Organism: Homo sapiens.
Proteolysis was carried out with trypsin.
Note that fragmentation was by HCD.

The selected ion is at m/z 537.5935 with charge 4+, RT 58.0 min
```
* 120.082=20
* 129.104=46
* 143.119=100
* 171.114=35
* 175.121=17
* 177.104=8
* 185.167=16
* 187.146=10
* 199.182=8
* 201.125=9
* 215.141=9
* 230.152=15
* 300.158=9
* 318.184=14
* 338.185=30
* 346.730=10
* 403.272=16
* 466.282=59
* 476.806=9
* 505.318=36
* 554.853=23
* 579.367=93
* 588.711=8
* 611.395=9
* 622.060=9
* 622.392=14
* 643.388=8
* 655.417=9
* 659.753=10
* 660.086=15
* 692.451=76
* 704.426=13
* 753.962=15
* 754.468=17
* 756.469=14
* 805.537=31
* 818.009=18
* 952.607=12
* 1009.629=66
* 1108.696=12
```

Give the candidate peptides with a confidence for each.
AVITKKVADLVGFLLLKYR, probability 99%

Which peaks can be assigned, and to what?
120.082 imm F, 143.119 a2, 171.114 b2, 175.121 y1, 187.146 internal IT-CO, 215.141 internal IT, 230.152 internal TK, 300.158 internal ADL, 318.184 internal GFL, 338.185 y2, 346.730 y5²⁺, 403.272 y6²⁺, 466.282 y3, 476.806 y7²⁺, 505.318 y8²⁺, 554.853 y9²⁺, 579.367 y4, 611.395 y10²⁺, 622.060 y16³⁺, 622.392 y16³⁺ 13C, 659.753 y17³⁺, 660.086 y17³⁺ 13C, 692.451 y5, 704.426 y12²⁺, 753.962 y13²⁺, 754.468 y13²⁺ 13C, 805.537 y6, 818.009 y14²⁺, 952.607 y7, 1009.629 y8, 1108.696 y9